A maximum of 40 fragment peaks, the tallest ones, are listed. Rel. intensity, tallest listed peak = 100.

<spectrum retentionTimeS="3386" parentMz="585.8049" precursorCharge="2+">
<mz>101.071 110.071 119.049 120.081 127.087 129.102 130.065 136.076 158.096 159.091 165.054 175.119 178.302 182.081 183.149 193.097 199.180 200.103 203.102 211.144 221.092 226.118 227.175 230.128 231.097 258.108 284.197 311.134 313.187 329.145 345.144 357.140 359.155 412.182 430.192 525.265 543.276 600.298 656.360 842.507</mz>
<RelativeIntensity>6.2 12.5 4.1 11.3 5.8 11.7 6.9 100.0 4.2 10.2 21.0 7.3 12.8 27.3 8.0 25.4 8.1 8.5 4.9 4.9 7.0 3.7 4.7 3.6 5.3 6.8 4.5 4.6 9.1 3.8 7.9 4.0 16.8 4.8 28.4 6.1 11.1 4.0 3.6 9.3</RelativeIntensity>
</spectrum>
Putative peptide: TEQAIIIGYY 0.99
Mods: none
Elemental formula: C55H83N11O17
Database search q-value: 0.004
Taxon: Scylla paramamosain
Measured neutral mass: 1169.595 Da
Cleavage: one end was not made by the enzyme
Marked peaks:
immonium Q	101.071
immonium Y	136.076
y1	182.081
int GY-CO	193.097
int II-CO	199.180
int QA	200.103
a2	203.102
int GY	221.092
int II	227.175
b2	231.097
int EQ	258.108
int IIG	284.197
int EQA-H2O	311.134
int QAI	313.187
int EQA	329.145
y2	345.144
b3	359.155
b4-H2O	412.182
b4	430.192
b5-H2O	525.265
b5	543.276
b6	656.360

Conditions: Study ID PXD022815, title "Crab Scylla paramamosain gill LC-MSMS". The sample analysed here came from Scylla paramamosain. Gill proteins extracted with 8 M urea and sonication, cleaned up, separated by SDS-PAGE in five fractions, in-gel trypsin digestion, fractions pooled; C18 nanoLC with 194 min gradient on Orbitrap Fusion Lumos, DDA HCD; MaxQuant LFQ. The protein sample was treated with trypsin for digestion. Spectra from Orbitrap Fusion Lumos, fragmentation method HCD.